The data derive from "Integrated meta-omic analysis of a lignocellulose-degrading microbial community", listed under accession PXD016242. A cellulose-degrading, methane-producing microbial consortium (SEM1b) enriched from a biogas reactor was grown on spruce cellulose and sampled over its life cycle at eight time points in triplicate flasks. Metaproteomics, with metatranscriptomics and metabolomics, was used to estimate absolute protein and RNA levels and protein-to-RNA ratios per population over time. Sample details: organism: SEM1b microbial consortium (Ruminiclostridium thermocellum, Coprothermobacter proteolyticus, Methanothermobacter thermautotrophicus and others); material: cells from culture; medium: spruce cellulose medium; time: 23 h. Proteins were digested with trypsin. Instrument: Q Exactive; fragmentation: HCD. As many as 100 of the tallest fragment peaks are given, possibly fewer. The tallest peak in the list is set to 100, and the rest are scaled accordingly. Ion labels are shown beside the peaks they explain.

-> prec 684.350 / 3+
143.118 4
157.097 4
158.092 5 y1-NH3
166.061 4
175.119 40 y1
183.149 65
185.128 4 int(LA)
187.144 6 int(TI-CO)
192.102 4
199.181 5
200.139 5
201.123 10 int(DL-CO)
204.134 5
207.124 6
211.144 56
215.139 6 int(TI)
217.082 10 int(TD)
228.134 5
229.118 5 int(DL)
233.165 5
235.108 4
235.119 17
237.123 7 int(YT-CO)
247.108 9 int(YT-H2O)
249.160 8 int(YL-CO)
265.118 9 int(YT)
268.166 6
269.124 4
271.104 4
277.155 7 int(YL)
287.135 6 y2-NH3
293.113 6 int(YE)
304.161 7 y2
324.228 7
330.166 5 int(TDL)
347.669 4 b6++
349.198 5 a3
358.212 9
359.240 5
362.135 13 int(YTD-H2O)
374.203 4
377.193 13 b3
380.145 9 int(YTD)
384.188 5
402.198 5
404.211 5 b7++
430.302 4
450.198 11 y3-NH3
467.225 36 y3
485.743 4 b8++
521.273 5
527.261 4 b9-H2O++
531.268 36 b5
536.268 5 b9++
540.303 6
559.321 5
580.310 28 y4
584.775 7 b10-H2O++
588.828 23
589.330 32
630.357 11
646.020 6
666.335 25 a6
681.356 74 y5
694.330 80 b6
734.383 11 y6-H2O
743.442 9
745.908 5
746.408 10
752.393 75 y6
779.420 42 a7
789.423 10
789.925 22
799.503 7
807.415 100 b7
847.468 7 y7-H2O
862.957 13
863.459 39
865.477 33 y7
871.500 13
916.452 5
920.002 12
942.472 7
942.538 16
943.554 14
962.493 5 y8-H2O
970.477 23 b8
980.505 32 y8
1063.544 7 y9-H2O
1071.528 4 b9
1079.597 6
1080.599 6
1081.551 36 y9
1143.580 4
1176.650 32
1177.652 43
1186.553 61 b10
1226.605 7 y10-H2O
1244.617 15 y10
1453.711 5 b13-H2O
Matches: {"RGYPGYLYTDLATIYER": 0.50, "RGYPGYLYTDLATLYER": 0.50}
Leucine and isoleucine cannot be told apart here.
Observed mass: 2050.028 Da